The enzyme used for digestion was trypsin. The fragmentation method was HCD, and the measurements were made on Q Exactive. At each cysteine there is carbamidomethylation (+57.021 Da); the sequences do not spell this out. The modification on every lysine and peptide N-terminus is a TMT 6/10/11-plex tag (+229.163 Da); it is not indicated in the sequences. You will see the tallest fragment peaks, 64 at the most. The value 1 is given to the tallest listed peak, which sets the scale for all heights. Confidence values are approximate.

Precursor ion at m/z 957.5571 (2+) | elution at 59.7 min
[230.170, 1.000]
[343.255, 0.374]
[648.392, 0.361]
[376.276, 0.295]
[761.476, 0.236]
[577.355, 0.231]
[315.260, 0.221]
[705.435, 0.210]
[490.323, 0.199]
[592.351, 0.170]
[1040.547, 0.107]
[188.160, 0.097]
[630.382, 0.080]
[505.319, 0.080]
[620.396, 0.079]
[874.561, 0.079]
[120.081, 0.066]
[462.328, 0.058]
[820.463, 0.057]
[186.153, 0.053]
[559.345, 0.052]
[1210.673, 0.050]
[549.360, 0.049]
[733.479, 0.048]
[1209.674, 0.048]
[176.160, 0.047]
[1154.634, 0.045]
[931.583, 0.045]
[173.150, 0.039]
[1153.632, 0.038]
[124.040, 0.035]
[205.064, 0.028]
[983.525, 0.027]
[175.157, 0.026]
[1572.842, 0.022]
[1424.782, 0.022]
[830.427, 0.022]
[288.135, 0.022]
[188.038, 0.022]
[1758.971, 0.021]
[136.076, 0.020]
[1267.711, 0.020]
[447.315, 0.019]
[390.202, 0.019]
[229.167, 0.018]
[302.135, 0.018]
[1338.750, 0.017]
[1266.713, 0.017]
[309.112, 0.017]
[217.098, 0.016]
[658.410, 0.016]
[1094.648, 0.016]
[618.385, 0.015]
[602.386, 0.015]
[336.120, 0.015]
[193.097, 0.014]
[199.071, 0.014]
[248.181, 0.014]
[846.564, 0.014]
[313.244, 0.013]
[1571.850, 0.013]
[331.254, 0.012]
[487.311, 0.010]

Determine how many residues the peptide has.
13 amino acid residues.

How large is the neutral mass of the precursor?
(m/z − 1.00728) × 2 = 1913.100 Da.

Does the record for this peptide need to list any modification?
No, none.

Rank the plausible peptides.
LFSALLGYDISEK
Conf.: 0.99

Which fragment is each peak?
* 230.170 = whole tag
* 343.255 = b1
* 648.392 = b4
* 376.276 = y1
* 761.476 = b5
* 577.355 = b3
* 315.260 = a1
* 705.435 = y4
* 490.323 = b2
* 592.351 = y3
* 1040.547 = y7
* 630.382 = b4-H2O
* 505.319 = y2
* 620.396 = a4
* 874.561 = b6
* 120.081 = imm F
* 462.328 = a2
* 820.463 = y5
* 559.345 = b3-H2O
* 1210.673 = b9 13C
* 549.360 = a3
* 733.479 = a5
* 1209.674 = b9
* 1154.634 = y8 13C
* 931.583 = b7
* 1153.632 = y8
* 983.525 = y6
* 1572.842 = y12 13C
* 1424.782 = y11
* 136.076 = imm Y
* 1267.711 = y9 13C
* 1266.713 = y9
* 1094.648 = b8
* 336.120 = internal GYD
* 846.564 = a6
* 1571.850 = y12
* 487.311 = y2-H2O

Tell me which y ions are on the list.
y1, y2, y3, y4, y5, y6, y7, y8, y9, y11 and y12.

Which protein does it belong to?
Popeye domain-containing protein 2 (Popdc2, Q9ES82), residues 232 to 244.

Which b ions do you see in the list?
b1, b2, b3, b4, b5, b6, b7, b8 and b9.

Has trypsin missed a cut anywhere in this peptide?
No.